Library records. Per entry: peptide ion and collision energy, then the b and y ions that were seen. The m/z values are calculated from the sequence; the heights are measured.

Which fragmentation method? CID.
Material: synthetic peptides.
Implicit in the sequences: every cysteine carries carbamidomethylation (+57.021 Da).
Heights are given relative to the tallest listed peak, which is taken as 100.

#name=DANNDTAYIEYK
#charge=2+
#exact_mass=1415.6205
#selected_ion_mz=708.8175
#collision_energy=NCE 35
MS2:
301.114|10 b3
310.176|55 y2
393.705|1 y6++
415.157|12 b4
439.219|98 y3
444.229|1 y7++
530.184|30 b5
552.303|100 y4
615.786|99 y10++
631.232|15 b6
651.304|17 y11++
702.269|6 b7
715.366|56 y5
786.403|63 y6
865.332|28 b8
887.451|85 y7
978.416|43 b9
1002.478|65 y8
1107.459|30 b10
1116.521|36 y9
1230.564|12 y10
1270.522|11 b11
1301.601|1 y11
//

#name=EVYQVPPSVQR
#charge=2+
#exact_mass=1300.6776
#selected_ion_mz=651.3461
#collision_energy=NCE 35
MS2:
229.118|1 b2
293.669|1 y5++
303.178|1 y2
342.195|1 y6++
392.182|1 b3
402.246|1 y3
455.759|1 y8++
489.278|1 y4
520.240|5 b4
537.291|7 y9++
586.331|3 y5
619.309|46 b5
683.383|100 y6
716.361|1 b6
782.452|8 y7
813.414|1 b7
900.446|1 b8
910.510|3 y8
999.515|1 b9
1073.574|1 y9
1127.573|1 b10
1172.642|1 y10
//

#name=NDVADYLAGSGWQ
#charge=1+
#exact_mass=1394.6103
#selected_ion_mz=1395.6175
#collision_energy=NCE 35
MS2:
390.177|1 y3
400.183|1 b4
477.209|1 y4
515.210|1 b5
534.231|7 y5
605.268|25 y6
678.273|5 b6
718.352|24 y7
791.357|14 b7
862.394|38 b8
881.415|14 y8
919.416|15 b9
996.442|8 y9
1006.448|38 b10
1063.469|20 b11
1067.479|12 y10
1166.548|5 y11
1249.548|100 b12
1281.575|2 y12
//

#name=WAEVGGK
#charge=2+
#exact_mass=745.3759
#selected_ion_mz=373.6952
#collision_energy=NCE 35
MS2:
147.113|13 y1
204.134|1 y2
245.137|1 y5++
258.124|51 b2
261.156|19 y3
360.224|18 y4
387.166|8 b3
486.235|4 b4
489.267|100 y5
543.256|1 b5
560.304|57 y6
600.278|2 b6
//

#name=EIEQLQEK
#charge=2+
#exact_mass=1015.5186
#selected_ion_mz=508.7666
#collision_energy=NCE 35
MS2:
147.113|4 y1
243.134|8 b2
259.153|5 y4++
276.155|52 y2
323.182|3 y5++
372.177|3 b3
387.703|33 y6++
404.214|77 y3
444.245|1 y7++
500.235|100 b4
517.298|52 y4
613.319|5 b5
645.357|42 y5
741.378|8 b6
774.399|32 y6
870.420|12 b7
887.483|1 y7
//